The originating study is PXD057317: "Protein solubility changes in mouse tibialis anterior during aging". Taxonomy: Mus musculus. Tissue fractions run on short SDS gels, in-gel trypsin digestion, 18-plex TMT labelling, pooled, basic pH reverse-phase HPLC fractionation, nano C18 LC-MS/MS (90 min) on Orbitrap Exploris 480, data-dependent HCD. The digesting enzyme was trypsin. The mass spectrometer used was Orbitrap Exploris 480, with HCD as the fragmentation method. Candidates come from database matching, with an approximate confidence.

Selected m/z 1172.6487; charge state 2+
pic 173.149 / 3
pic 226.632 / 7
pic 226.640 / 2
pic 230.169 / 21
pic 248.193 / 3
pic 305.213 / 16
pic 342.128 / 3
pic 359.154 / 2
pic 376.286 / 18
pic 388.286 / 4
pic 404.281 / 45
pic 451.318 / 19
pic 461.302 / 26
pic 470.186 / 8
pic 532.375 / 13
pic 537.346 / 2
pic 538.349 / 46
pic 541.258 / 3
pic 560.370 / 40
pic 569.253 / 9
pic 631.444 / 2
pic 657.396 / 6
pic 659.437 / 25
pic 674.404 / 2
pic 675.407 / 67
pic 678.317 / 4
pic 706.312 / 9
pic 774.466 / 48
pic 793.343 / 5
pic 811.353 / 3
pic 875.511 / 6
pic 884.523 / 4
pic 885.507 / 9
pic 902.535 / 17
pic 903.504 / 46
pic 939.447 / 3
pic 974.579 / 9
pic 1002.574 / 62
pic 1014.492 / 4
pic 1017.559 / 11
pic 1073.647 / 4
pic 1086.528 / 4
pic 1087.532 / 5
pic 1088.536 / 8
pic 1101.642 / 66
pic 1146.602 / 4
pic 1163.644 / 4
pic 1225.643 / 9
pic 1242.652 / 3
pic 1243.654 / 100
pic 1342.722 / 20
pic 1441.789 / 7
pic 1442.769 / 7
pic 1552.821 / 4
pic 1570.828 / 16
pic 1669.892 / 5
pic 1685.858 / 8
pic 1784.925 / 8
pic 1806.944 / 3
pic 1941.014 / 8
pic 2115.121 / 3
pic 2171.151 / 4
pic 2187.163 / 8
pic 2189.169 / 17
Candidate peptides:
#1 [+304.2071]-VGVVDEVVPEDQVHSK[+304.2071], very high
Modified residues: a TMTpro tag on the N-terminus and a TMTpro tag on K16; Chemical formula: C91[13C]14H172N22[15N]4O33; Precursor error: -4.4 ppm; Share of listed intensity explained: 87%; Cleavages seen: 15 of 15
Matched peaks: 451.32 (y1) | 538.35 (y2) | 675.41 (y3) | 902.54 (y5) | 1017.56 (y6) | 1146.60 (y7) | 1243.65 (y8) | 1342.72 (y9) | 1441.79 (y10) | 1685.86 (y12) | 1784.93 (y13) | 1941.01 (y15) | 404.28 (b1) | 461.30 (b2) | 560.37 (b3) | 659.44 (b4) | 774.47 (b5) | 903.50 (b6) | 1002.57 (b7) | 1101.64 (b8) | 1442.77 (b11) | 1570.83 (b12) | 1669.89 (b13) | 1806.94 (b14) | 657.40 (y3-H2O) | 884.52 (y5-H2O) | 1225.64 (y8-H2O) | 1552.82 (b12-H2O) | 376.29 (a1) | 532.38 (a3) | 631.44 (a4) | 875.51 (a6) | 974.58 (a7) | 1073.65 (a8) | 1163.64 (parent-H2O^2) | 342.13 (internal-PED) | 470.19 (internal-PEDQ) | 569.25 (internal-PEDQV) | 706.31 (internal-PEDQVH) | 305.21 (cleaved tag)